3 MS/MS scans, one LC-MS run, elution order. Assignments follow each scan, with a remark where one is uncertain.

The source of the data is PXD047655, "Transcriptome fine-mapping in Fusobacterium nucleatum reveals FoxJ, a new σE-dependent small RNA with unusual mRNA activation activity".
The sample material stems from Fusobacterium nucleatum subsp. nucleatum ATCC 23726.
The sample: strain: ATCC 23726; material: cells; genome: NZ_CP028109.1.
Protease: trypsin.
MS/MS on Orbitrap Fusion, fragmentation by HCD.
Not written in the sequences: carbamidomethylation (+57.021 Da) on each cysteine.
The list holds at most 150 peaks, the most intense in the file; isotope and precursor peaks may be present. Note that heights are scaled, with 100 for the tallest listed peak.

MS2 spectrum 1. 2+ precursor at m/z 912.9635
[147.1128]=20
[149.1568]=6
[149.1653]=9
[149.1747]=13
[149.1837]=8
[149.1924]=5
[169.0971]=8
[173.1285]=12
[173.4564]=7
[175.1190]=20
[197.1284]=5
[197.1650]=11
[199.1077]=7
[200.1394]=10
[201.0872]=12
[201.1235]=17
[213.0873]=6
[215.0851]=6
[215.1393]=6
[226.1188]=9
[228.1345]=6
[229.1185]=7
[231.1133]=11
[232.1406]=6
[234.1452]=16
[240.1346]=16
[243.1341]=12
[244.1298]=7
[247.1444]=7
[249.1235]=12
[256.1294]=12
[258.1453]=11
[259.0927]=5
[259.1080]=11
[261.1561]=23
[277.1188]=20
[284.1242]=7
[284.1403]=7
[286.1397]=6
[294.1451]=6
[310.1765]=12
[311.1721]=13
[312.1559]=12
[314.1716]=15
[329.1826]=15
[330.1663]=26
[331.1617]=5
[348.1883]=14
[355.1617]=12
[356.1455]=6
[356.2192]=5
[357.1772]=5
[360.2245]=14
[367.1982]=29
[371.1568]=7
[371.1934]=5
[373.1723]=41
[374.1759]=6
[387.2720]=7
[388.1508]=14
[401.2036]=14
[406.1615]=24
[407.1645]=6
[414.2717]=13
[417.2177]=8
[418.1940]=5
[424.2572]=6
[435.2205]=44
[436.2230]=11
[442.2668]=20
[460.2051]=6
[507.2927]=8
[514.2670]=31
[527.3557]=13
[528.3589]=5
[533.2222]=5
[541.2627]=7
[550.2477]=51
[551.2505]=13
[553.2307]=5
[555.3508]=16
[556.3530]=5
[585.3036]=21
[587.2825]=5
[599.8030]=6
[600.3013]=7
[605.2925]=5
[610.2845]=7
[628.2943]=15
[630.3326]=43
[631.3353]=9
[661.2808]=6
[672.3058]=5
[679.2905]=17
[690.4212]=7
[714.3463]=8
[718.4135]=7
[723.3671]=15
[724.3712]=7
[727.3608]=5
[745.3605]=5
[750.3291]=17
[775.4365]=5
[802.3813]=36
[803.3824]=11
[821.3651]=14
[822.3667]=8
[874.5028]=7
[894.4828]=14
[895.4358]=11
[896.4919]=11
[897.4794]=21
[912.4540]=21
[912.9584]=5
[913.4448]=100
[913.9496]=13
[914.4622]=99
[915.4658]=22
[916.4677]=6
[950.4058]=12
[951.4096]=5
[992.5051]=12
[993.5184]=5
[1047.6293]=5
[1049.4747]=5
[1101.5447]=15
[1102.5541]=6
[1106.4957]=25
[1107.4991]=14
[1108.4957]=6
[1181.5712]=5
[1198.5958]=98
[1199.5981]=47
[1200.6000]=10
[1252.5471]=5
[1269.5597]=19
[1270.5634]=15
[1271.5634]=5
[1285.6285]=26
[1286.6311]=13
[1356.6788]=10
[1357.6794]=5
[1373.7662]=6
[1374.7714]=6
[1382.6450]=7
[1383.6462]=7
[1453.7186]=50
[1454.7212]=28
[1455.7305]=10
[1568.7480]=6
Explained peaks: 147.1128: y1, 234.1452: y2, 348.1883: y3, 435.2205: y4, 550.2477: y5, 679.2905: y6, 750.3291: y7, 821.3651: y8, 950.4058: y9, 1049.4747: y10, 1106.4957: y11, 1269.5597: y12, 1382.6450: y13, 200.1394: b2, 329.1826: b3, 442.2668: b4, 555.3508: b5, 718.4135: b6, 775.4365: b7, 874.5028: b8, 331.1617: y3-NH3, 418.1940: y4-NH3, 533.2222: y5-NH3, 661.2808: y6-H2O, 311.1721: b3-H2O, 312.1559: b3-NH3, 424.2572: b4-H2O, 414.2717: a4, 527.3557: a5, 690.4212: a6, 912.4540: parent++, 286.1397: int. GVE, 314.1716: int. AEL, 356.2192: int. ELL, 357.1772: int. GVEA, 371.1934: int. VEAA, 436.2230: y4 isotope, 528.3589: a5 isotope, 551.2505: y5 isotope, 556.3530: b5 isotope, 822.3667: y8 isotope, 912.9584: parent++ isotope, 951.4096: y9 isotope, 1107.4991: y11 isotope, 1108.4957: y11 2nd isotope, 1270.5634: y12 isotope, 1271.5634: y12 2nd isotope, 1383.6462: y13 isotope
Peptide call: KAELLYGVEAAEN(deam)SNSK at M+1
Probability correct: 90%
Elemental formula: C78H126N20O30

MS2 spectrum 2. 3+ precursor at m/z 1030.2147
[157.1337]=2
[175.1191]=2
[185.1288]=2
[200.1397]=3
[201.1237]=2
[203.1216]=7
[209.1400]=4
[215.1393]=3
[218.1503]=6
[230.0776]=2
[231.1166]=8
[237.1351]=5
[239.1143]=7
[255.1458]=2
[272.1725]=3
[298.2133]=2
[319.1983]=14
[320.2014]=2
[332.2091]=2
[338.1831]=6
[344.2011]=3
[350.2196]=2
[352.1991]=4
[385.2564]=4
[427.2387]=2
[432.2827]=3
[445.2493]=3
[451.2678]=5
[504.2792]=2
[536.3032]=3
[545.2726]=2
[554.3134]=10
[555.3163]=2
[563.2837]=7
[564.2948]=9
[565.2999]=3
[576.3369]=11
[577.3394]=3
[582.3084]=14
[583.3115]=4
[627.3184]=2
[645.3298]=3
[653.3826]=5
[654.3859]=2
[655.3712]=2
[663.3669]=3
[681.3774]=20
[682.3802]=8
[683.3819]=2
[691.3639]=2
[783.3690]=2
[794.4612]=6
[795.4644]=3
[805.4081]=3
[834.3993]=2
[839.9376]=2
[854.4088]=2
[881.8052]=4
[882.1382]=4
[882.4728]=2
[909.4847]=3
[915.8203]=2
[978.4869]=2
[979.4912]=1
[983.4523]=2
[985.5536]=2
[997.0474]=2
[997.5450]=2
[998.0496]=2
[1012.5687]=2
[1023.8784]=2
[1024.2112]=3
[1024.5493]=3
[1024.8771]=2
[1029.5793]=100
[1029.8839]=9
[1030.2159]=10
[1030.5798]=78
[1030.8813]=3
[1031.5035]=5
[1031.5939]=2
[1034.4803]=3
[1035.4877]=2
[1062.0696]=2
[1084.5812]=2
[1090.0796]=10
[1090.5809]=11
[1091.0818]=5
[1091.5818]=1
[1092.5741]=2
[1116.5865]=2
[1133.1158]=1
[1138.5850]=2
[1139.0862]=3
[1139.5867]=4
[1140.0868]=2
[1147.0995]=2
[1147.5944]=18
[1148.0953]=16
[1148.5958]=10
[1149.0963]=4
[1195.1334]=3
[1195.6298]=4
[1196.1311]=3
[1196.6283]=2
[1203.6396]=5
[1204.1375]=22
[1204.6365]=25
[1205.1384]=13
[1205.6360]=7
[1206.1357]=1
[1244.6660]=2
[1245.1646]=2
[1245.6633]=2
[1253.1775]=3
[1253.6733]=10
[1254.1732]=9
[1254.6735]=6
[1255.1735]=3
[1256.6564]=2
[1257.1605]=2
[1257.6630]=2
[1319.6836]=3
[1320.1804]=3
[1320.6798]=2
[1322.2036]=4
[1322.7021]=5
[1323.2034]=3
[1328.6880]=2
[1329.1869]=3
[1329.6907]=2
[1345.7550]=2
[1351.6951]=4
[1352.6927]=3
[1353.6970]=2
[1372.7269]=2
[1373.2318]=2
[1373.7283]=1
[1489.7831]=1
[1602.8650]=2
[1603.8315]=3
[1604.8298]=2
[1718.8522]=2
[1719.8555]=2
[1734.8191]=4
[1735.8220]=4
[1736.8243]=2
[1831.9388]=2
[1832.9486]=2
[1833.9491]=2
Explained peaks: 218.1503: y2, 319.1983: y3, 432.2827: y4, 576.3369: y6, 691.3639: y7, 805.4081: y8, 997.0474: y20++, 1090.0796: y22++, 1147.5944: y23++, 1204.1375: y24++, 1253.6733: y25++, 1322.2036: y26++, 1372.7269: y27++, 231.1166: b2, 344.2011: b3, 445.2493: b4, 582.3084: b5, 681.3774: b6, 794.4612: b7, 909.4847: b8, 1256.6564: b24++, 1328.6880: b26++, 200.1397: y2-H2O, 201.1237: y2-NH3, 545.2726: y11-NH3++, 645.3298: y13-NH3++, 1138.5850: y23-H2O++, 1139.0862: y23-NH3++, 1195.1334: y24-H2O++, 1244.6660: y25-H2O++, 427.2387: b4-H2O, 564.2948: b5-H2O, 663.3669: b6-H2O, 1133.1158: b22-H2O++, 1319.6836: b26-H2O++, 203.1216: a2, 554.3134: a5, 653.3826: a6, 1029.8839: parent+++, 209.1400: int. HV-CO, 215.1393: int. LT, 230.0776: int. ND, 237.1351: int. HV, 239.1143: int. TH, 338.1831: int. THV, 350.2196: int. HVI, 352.1991: int. LTH, 451.2678: int. VLTH, 320.2014: y3 isotope, 555.3163: a5 isotope, 565.2999: b5-H2O isotope, 577.3394: y6 isotope, 583.3115: b5 isotope, 654.3859: a6 isotope, 682.3802: b6 isotope, 683.3819: b6 2nd isotope, 795.4644: b7 isotope, 997.5450: y20++ isotope, 998.0496: y20++ 2nd isotope, 1030.2159: parent+++ isotope, 1090.5809: y22++ isotope, 1091.0818: y22++ 2nd isotope, 1091.5818: y22++ 3rd isotope, 1139.5867: y23-NH3++ isotope, 1140.0868: y23-NH3++ 2nd isotope, 1148.0953: y23++ isotope, 1148.5958: y23++ 2nd isotope, 1149.0963: y23++ 3rd isotope, 1195.6298: y24-H2O++ isotope, 1196.1311: y24-H2O++ 2nd isotope, 1196.6283: y24-H2O++ 3rd isotope, 1204.6365: y24++ isotope, 1205.1384: y24++ 2nd isotope, 1205.6360: y24++ 3rd isotope, 1245.1646: y25-H2O++ isotope, 1245.6633: y25-H2O++ 2nd isotope, 1254.1732: y25++ isotope, 1254.6735: y25++ 2nd isotope, 1255.1735: y25++ 3rd isotope, 1257.1605: b24++ isotope, 1257.6630: b24++ 2nd isotope, 1320.1804: b26-H2O++ isotope, 1320.6798: b26-H2O++ 2nd isotope, 1322.7021: y26++ isotope, 1323.2034: y26++ 2nd isotope, 1329.1869: b26++ isotope, 1329.6907: b26++ 2nd isotope, 1373.2318: y27++ isotope, 1373.7283: y27++ 2nd isotope
Peptide call: MVLTHVIN(deam)GETSIVTGKTVTSINDGSITAK at M+1
Probability correct: 90%
Elemental formula: C132H227N35O47S

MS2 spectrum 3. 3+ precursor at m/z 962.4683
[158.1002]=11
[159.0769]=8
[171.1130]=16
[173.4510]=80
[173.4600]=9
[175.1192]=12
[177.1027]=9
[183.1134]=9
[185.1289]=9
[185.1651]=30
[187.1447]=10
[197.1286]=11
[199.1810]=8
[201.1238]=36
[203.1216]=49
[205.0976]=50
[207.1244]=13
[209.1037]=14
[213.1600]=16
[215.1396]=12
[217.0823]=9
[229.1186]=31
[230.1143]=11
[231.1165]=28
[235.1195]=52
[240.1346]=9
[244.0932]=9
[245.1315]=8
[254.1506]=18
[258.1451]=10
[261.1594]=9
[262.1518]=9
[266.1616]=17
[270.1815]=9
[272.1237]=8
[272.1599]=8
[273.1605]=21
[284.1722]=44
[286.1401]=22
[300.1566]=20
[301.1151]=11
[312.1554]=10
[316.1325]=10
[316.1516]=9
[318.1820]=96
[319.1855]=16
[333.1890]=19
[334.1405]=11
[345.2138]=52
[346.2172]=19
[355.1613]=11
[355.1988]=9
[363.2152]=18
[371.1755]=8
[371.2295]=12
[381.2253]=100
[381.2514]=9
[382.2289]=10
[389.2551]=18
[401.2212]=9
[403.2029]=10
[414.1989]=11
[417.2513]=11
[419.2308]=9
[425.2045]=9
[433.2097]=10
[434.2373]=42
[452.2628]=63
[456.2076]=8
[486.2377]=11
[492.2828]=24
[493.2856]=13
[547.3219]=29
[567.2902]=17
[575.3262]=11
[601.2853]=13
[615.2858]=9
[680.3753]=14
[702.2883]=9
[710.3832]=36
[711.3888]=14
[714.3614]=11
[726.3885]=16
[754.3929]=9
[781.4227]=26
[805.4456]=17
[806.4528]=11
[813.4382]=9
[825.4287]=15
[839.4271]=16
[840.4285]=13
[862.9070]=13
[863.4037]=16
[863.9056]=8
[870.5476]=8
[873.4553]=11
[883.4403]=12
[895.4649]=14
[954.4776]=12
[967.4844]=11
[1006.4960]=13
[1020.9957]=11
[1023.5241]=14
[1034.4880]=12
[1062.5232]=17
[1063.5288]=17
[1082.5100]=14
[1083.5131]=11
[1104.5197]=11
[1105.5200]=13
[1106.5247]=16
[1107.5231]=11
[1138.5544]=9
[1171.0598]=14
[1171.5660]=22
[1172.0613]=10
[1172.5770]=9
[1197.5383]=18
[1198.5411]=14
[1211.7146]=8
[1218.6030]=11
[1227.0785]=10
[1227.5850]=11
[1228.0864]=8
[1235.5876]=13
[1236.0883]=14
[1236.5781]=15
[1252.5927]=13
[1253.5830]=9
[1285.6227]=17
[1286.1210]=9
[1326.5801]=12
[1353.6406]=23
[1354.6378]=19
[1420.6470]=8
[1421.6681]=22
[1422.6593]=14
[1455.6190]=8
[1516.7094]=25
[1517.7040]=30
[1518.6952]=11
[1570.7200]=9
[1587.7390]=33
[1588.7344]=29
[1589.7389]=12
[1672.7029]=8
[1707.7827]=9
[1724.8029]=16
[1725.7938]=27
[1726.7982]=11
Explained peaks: nothing assigned
Peptide call: unknown